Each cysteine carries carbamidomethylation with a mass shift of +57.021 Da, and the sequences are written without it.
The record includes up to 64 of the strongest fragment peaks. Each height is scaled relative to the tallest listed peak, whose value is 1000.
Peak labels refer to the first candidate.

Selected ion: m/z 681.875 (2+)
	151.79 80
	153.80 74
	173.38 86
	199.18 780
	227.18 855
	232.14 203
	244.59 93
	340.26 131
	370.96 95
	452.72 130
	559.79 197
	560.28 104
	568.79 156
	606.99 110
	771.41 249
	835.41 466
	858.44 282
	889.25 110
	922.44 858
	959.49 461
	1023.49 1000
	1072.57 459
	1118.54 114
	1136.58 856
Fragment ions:
a2: 199.18
b2: 227.18
y2: 232.14
b3: 340.26
y9-H2O++: 452.72
y11-H2O++: 559.79
y11-NH3++: 560.28
y11++: 568.79
y8-CH4SO: 771.41
y8: 835.41
y9-CH4SO: 858.44
y9: 922.44
y10-CH4SO: 959.49
y10: 1023.49
y11-CH4SO: 1072.57
y11: 1136.58
ID: LILTSGTM(+15.99)NAIGR
Chance of being right: 0.90
Chemical formula: C57H103N17O19S
Theoretical neutral mass: 1361.7337 Da
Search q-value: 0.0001
Taxon: Ferrimicrobium acidiphilum
Stretches of unproven order: G6-I11, G12-R13

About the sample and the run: Organism of origin: Ferrimicrobium acidiphilum DSM 19497. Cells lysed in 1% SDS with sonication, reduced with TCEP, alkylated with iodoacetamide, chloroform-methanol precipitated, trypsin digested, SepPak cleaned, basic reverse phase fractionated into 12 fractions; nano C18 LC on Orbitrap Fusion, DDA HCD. Digestion: trypsin. MS/MS on Orbitrap Fusion, fragmentation by HCD.